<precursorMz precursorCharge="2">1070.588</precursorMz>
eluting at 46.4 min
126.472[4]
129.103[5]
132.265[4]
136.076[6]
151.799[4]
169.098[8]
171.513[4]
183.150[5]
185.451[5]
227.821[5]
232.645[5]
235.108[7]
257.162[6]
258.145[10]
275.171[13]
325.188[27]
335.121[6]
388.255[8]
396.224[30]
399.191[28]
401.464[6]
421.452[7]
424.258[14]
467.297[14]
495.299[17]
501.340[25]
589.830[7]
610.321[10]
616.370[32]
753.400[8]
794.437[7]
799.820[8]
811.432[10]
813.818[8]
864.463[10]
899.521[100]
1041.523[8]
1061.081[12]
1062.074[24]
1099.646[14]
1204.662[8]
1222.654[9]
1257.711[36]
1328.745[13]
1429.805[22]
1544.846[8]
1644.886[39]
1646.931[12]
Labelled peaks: y2 +QK (275.171), y3 +L (388.255), y4 +L (501.340), y5 +D (616.370), y8 +PSV (899.521), y10 +SL (1099.646), y12 +GT (1257.711), y13 +A (1328.745), y14 +T (1429.805), y16 +TN (1644.886), b2 +AP (169.098), b4 +LN (396.224), b5 +V (495.299), b8 +TNT (811.432), y1-H2O (129.103), y2-H2O (257.162), y2-NH3 (258.145), b9-H2O (864.463), b13-H2O (1222.654), a5 (467.297), precursor-H2O 2+ (1061.081), int PLN (325.188), int PSVD (399.191), int PLNV (424.258)
Hits:
#1 APLNVTNTAGTSLPSVDLLQK picked at isotope +1: fairly confident, 90%
PTMs: none
Chemical formula: C93H159N25O32
Calculated monoisotopic mass: 2138.1583 Da
Share of listed intensity explained: 74%
Cleavages seen: 12 of 20
Precursor neutral mass: 2139.161 Da (M+1 peak)
Order not shown by the fragments: A1-P2, L3-N4, T6-N7, G10-T11, S12-L13, P14-V16, Q20-K21

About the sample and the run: The sample was prepared from Homo sapiens. The protein sample was treated with trypsin for digestion. The fragmentation method was HCD.